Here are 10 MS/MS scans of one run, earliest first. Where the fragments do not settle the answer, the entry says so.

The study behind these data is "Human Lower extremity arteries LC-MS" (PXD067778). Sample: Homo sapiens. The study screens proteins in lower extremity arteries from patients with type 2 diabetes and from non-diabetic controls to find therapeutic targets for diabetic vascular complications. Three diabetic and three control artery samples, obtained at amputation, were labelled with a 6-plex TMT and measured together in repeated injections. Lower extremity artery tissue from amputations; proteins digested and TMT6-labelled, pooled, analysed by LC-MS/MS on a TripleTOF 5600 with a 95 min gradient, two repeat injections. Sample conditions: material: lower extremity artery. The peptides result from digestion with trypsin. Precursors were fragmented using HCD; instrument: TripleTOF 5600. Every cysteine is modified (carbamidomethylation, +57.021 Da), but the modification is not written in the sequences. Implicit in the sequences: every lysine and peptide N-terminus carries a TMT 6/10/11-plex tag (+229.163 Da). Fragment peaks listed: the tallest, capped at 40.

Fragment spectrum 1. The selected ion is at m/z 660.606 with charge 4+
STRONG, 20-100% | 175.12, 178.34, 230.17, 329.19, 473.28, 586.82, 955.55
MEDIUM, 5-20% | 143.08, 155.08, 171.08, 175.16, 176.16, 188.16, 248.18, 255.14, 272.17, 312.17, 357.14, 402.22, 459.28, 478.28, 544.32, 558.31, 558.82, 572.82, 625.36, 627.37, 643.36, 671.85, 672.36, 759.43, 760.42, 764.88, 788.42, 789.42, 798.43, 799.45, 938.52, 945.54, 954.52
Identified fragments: 175.12 y1; 272.17 y2; 329.19 y3; 955.55 y7; 478.28 y7^2; 402.22 b2; 945.54 b5; 473.28 b5^2; 558.31 b7^2; 586.82 b8^2; 643.36 b9^2; 671.85 b10^2; 764.88 b12^2; 255.14 y2-NH3; 312.17 y3-NH3; 938.52 y7-NH3; 143.08 int(P(+15.99)G-CO); 155.08 int(PG); 171.08 int(P(+15.99)G); 357.14 int(GEP(+15.99)G); 627.37 int(PGKD); 230.17 whole tag; 672.36 b10^2 M+1
Possible peptides:
1. GDKGEP(+15.99)GGP(+15.99)GADGVPGKDGPR - 75%

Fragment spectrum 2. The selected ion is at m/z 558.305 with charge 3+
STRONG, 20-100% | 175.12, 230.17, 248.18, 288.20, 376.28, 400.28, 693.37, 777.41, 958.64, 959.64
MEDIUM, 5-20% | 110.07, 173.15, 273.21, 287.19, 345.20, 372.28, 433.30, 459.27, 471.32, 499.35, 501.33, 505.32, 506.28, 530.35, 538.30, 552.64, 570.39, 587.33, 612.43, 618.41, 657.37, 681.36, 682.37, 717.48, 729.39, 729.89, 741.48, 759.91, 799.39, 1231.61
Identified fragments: 175.12 y1; 288.20 y2; 506.28 y6^2; 345.20 b1; 799.39 b5; 693.37 b8^2; 552.64 p-NH3^3; 230.17 whole tag
Possible peptides:
1. DGFIDKNDLR with a sodium ion in place of a proton (+21.982 Da); the site is not settled - 90%
Organism: Homo sapiens

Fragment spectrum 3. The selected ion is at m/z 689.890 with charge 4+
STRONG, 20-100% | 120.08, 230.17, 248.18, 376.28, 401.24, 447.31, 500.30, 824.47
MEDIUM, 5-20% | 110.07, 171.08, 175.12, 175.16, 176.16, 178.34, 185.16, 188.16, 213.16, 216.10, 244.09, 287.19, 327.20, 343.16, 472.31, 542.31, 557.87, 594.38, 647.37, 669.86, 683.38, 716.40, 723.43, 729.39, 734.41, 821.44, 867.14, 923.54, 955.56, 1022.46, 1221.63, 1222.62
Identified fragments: 376.28 y1; 287.19 b1; 401.24 b2; 500.30 b3; 647.37 b4; 734.41 b5; 821.44 b6; 716.40 b5-H2O; 472.31 a3; 120.08 imm. F; 230.17 whole tag
Possible peptides:
1. GNVFSSPTAAGTPNKETAGLK and a sodium ion in place of a proton (+21.982 Da), position not fixed by the fragments - 40%

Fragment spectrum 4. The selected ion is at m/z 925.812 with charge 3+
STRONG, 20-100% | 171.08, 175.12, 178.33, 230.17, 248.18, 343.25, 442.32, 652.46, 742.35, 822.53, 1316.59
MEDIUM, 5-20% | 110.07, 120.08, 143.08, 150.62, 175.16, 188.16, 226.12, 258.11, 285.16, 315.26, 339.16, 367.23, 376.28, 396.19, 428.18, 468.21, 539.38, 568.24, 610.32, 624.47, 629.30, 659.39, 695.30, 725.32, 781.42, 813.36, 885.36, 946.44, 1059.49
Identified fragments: 175.12 y1; 629.30 y6; 742.35 y7; 946.44 y9; 1059.49 y10; 1316.59 y13; 343.25 b1; 442.32 b2; 539.38 b3; 652.46 b4; 822.53 b6; 725.32 y7-NH3; 315.26 a1; 624.47 a4; 143.08 int(P(+15.99)G-CO); 171.08 int(P(+15.99)G); 226.12 int(PQ); 258.11 int(GAE); 339.16 int(PP(+15.99)GA); 396.19 int(P(+15.99)GPQ); 428.18 int(P(+15.99)GAEG); 468.21 int(PP(+15.99)GAE); 568.24 int(P(+15.99)GPQGD); 120.08 imm. F; 230.17 whole tag
Possible peptides:
1. IVPLP(+15.99)GPP(+15.99)GAEGLP(+15.99)GSP(+15.99)GFP(+15.99)GPQGDR - 35%

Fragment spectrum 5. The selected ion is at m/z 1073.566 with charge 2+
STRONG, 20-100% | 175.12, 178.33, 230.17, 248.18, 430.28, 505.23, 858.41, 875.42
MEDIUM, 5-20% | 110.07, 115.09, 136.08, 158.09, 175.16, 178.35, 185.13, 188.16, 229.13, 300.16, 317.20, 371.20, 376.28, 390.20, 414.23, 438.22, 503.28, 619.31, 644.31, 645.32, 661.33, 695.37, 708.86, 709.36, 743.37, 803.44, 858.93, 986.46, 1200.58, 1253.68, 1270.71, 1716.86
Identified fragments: 175.12 y1; 317.20 y3; 430.28 y4; 1270.71 y12; 390.20 b1; 505.23 b2; 661.33 b3; 875.42 b5; 708.86 b10^2; 158.09 y1-NH3; 229.13 y2-NH3; 1253.68 y12-NH3; 644.31 b3-NH3; 743.37 b4-NH3; 858.41 b5-NH3; 986.46 b6-NH3; 1200.58 b8-NH3; 414.23 int(QLTA); 230.17 whole tag; 709.36 b10^2 M+1
Possible peptides:
1. CDRVDQLTAQLADLAAR as its M+1 isotope - 75%
2. CDRVDQ(+0.98)LTAQLADLAAR - 10%
Organism: Homo sapiens

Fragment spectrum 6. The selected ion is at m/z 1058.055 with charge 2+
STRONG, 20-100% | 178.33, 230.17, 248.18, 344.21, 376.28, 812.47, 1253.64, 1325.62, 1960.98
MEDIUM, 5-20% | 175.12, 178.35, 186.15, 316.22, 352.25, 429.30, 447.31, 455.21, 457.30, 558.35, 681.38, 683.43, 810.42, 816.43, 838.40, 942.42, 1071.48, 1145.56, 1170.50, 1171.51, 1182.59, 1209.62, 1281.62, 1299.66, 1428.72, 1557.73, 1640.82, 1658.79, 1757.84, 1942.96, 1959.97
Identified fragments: 376.28 y1; 447.31 y2; 1428.72 y11; 344.21 b1; 457.30 b2; 558.35 b3; 816.43 b5; 1325.62 b10; 316.22 a1; 429.30 a2; 230.17 whole tag
Possible peptides:
1. NLTEEMAGLDETIAK, carrying a sodium ion in place of a proton (+21.982 Da) at an undetermined site - 90%

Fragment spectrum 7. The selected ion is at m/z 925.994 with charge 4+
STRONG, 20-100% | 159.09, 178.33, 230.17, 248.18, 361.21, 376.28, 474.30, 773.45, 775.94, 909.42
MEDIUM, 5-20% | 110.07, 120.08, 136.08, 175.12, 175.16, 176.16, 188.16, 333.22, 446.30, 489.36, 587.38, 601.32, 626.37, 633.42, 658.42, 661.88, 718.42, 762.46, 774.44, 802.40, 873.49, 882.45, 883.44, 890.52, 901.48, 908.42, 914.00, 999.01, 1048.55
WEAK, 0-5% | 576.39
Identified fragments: 376.28 y1; 489.36 y2; 576.39 y3; 633.42 y4; 762.46 y5; 890.52 y6; 361.21 b1; 474.30 b2; 587.38 b3; 658.42 b4; 773.45 b5; 999.01 b13^2; 1048.55 b14^2; 873.49 y6-NH3; 333.22 a1; 446.30 a2; 159.09 imm. W; 230.17 whole tag
Possible peptides:
1. MLLADQGQSWKEEVVTVETWQEGSLK, carrying a sodium ion in place of a proton (+21.982 Da) at an undetermined site - 90%
Organism: Homo sapiens

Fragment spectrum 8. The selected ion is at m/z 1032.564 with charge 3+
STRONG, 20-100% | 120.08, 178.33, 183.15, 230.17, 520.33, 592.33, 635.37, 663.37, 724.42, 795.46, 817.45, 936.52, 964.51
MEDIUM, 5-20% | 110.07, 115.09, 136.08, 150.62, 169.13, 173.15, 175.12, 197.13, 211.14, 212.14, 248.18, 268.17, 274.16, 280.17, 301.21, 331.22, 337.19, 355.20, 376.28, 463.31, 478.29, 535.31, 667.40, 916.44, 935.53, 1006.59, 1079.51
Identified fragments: 376.28 y1; 463.31 y2; 520.33 y3; 667.40 y4; 724.42 y5; 795.46 y6; 331.22 b1; 478.29 b2; 535.31 b3; 592.33 b4; 663.37 b5; 817.45 b7; 964.51 b8; 635.37 a5; 936.52 a8; 169.13 int(PV-CO); 183.15 int(PL-CO); 197.13 int(PV); 211.14 int(PL); 268.17 int(PLG); 355.20 int(PLGS); 120.08 imm. F; 230.17 whole tag
Possible peptides:
1. TFGGAPGFPLGSPLSSPVFPRAGFGSK as its M+2 isotope - 90%
Modified residues: only the fixed ones; Intensity explained: 75%; Organism: Homo sapiens

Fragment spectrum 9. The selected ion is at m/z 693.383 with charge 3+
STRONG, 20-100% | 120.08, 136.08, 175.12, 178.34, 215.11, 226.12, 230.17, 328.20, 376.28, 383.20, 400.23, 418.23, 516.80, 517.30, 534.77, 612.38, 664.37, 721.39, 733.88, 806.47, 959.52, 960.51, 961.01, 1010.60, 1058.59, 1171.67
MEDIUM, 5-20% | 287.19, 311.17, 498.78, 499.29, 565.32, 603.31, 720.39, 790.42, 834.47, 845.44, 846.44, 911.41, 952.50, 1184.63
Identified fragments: 175.12 y1; 400.23 y3; 612.38 y5; 1010.60 y9; 287.19 b1; 418.23 b2; 517.30 b3; 664.37 b4; 721.39 b5; 834.47 b6; 383.20 y3-NH3; 226.12 int(PQ); 120.08 imm. F; 230.17 whole tag
Possible peptides:
1. GMVFGIPDGVLELVPQR plus a sodium ion in place of a proton (+21.982 Da), site not determined - 90%
Organism: Homo sapiens

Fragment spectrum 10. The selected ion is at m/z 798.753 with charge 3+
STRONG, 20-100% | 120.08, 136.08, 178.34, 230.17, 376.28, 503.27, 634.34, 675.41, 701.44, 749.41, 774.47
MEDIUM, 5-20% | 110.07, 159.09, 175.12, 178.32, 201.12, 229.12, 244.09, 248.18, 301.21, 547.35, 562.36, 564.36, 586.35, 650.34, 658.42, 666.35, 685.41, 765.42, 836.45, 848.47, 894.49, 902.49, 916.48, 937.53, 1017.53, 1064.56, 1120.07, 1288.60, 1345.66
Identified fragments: 376.28 y1; 564.36 y3; 1288.60 y10; 301.21 b1; 634.34 b4; 894.49 b6; 120.08 imm. F; 230.17 whole tag
Possible peptides:
1. AAFDIFVLGAEDGCISTK, carrying a sodium ion in place of a proton (+21.982 Da) at an undetermined site - 40%